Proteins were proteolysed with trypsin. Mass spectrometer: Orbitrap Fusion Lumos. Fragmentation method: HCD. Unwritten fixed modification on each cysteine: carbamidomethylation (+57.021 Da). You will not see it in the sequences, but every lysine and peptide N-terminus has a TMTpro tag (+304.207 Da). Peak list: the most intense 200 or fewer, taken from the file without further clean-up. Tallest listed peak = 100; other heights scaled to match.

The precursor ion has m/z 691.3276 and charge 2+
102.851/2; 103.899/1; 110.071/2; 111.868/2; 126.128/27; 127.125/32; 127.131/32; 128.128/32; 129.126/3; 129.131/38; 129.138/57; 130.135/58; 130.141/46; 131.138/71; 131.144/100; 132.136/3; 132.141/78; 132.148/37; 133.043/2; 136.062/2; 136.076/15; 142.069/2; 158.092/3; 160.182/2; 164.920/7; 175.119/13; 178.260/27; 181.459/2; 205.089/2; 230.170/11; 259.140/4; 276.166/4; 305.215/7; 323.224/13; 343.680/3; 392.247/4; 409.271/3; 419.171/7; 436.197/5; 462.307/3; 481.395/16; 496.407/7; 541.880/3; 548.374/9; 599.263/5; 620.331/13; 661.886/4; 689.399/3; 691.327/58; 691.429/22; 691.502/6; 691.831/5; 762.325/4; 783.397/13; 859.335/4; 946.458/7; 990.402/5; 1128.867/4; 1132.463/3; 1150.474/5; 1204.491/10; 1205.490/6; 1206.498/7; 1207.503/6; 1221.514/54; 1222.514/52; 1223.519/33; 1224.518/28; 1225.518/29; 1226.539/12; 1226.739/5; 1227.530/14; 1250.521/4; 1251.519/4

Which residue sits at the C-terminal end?
It is arginine (R).

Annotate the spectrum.
- y1, 175.119
- y2, 276.166
- y3, 436.197
- y4, 599.263
- y5, 762.325
- y7, 990.402
- b1, 392.247
- b3, 620.331
- b4, 783.397
- b5, 946.458
- y1-NH3, 158.092
- y2-NH3, 259.140
- y3-NH3, 419.171
- y6-NH3, 859.335
- precursor 2+, 691.327
- immonium C(cam), 133.043
- immonium Y, 136.076
- whole tag, 305.215
- reporter ion, 126.128
- reporter ion, 127.125
- reporter ion, 127.131
- reporter ion, 128.128
- reporter ion, 129.126
- reporter ion, 129.131
- reporter ion, 129.138
- reporter ion, 130.135
- reporter ion, 130.141
- reporter ion, 131.138
- reporter ion, 131.144
- reporter ion, 132.136
- reporter ion, 132.141
- reporter ion, 132.148
- precursor 2+ isotope, 691.831

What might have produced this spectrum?
SNNYYCTR, probability 99%

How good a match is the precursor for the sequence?
Compared with the calculated m/z (691.3281), the error amounts to -0.8 ppm.

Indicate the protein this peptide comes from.
NADH dehydrogenase [ubiquinone] 1 alpha subcomplex subunit 7 (Ndufa7, Q9Z1P6), residues 50 to 57.

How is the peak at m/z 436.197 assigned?
Peak m/z 436.197 -> y3: the last 3 residues (CTR), charge 1+.

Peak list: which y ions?
y1, y2, y3, y4, y5 and y7.